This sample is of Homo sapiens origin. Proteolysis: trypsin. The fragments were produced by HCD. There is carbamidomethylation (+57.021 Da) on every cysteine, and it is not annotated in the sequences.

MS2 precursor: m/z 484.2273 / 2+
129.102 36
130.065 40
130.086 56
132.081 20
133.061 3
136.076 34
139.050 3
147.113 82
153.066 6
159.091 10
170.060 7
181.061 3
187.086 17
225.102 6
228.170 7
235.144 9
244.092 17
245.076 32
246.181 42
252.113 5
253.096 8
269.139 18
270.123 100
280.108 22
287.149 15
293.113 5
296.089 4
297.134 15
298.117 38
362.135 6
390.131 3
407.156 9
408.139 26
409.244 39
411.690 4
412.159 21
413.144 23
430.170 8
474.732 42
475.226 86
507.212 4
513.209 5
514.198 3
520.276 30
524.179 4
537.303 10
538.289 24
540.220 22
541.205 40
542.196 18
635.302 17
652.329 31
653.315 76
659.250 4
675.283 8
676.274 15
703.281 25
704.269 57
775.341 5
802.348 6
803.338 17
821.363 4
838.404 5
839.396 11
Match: QWDQ(deam)YVK
How sure: moderate, 75%
Other candidates: QWDQYVK selected as M+1 (very weak, 25%)
Source protein: Phosphatidylcholine transfer protein (PCTP, Q9UKL6)
Protein positions: 80-86
Taxon: Homo sapiens
Fragment ions under the best match: 147.113 [y1], 246.181 [y2], 409.244 [y3], 538.289 [y4], 653.315 [y5], 839.396 [y6], 430.170 [b3], 129.102 [y1-H2O], 130.086 [y1-NH3], 228.170 [y2-H2O], 520.276 [y4-H2O], 635.302 [y5-H2O], 411.690 [y6-NH3^2], 297.134 [b2-H2O], 298.117 [b2-NH3], 412.159 [b3-H2O], 413.144 [b3-NH3], 541.205 [b4-H2O], 542.196 [b4-NH3], 704.269 [b5-H2O], 803.338 [b6-H2O], 287.149 [a2], 475.226 [parent-H2O^2], 245.076 [int(DQ(deam))], 293.113 [int(Q(deam)Y)], 408.139 [int(DQ(deam)Y)], 507.212 [int(DQ(deam)YV)], 136.076 [Imm-Y], 159.091 [Imm-W]